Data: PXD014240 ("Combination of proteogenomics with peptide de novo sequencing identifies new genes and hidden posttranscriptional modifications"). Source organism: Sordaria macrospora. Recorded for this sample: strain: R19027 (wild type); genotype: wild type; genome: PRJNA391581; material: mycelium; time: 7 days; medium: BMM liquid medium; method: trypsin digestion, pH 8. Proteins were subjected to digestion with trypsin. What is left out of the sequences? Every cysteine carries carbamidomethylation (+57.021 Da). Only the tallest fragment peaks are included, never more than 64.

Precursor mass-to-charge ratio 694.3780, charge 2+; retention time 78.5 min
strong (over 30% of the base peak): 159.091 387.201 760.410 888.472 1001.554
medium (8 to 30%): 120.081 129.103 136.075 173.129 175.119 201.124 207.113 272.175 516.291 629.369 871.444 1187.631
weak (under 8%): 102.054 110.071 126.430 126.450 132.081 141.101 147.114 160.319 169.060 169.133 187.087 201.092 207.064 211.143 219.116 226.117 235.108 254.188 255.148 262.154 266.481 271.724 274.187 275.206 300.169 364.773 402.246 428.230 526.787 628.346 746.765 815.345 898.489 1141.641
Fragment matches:
y7: 888.472
imm(W): 159.091
y8: 1001.554
y6: 760.410
b3: 387.201
int(LW-28): 272.175
y1: 175.119
a2: 173.129
y5: 629.369
y4: 516.291
b2: 201.124
y9: 1187.631
y7-17: 871.444
int(LW): 300.169
b5: 628.346
y3: 402.246
y2: 274.187
int(WIQ): 428.230
What it could be:
  SLWIQMLNQVR (secure, 99%)
Modifications: none; Formula: C62H102N18O16S; Bond coverage: 9 of 10; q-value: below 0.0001; Protein match: Indoleamine 2,3-dioxygenase (SMACR_08377, A0A8S8ZL20); Location: 379-389; Taxon: Sordaria macrospora; Order not shown by the fragments: S1-L2